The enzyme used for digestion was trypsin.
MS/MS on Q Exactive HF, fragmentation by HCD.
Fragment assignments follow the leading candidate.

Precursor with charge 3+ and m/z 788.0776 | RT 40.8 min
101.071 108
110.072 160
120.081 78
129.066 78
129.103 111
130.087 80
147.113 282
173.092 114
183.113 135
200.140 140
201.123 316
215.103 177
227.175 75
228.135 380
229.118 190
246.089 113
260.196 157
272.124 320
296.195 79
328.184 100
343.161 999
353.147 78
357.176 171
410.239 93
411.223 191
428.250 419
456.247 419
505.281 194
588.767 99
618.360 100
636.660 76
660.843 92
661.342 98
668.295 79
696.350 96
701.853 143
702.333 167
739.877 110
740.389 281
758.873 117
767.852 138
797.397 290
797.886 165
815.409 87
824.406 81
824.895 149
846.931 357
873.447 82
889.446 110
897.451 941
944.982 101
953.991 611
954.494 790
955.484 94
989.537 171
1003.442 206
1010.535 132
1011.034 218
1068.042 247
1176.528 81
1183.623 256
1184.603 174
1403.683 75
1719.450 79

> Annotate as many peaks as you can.
147.11 -> y1, 260.20 -> y2, 505.28 -> y4, 618.36 -> y5, 989.54 -> y9, 1183.62 -> y11, 660.84 -> y12²⁺, 739.88 -> y14²⁺, 797.40 -> y15²⁺, 846.93 -> y16²⁺, 897.45 -> y17²⁺, 953.99 -> y18²⁺, 1010.54 -> y19²⁺, 1068.04 -> y20²⁺, 129.07 -> b2, 228.14 -> b3, 343.16 -> b4, 456.25 -> b5, 129.10 -> y1-H2O, 130.09 -> y1-NH3, 944.98 -> y18-H2O²⁺, 101.07 -> a2, 200.14 -> a3, 428.25 -> a5, 183.11 -> int(TV-H2O), 201.12 -> int(TV), 215.10 -> int(VD), 227.18 -> int(II), 229.12 -> int(DI), 246.09 -> int(NM), 272.12 -> int(GVD), 328.18 -> int(VDI), 110.07 -> immonium H, 661.34 -> y12²⁺ M+1, 954.49 -> y18²⁺ M+1, 1011.03 -> y19²⁺ M+1

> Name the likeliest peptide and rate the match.
AGVDIITVDSAHGHSQGVINMIK, 0.99

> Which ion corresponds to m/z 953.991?
Peak at m/z 953.991, assigned y18²⁺: the last 18 residues (ITVDSAHGHSQGVINMIK), charge 2+.

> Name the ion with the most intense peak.
m/z 343.161 is labelled b4, which refers to the first 4 residues (AGVD), charge 1+.

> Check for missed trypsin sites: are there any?
Zero.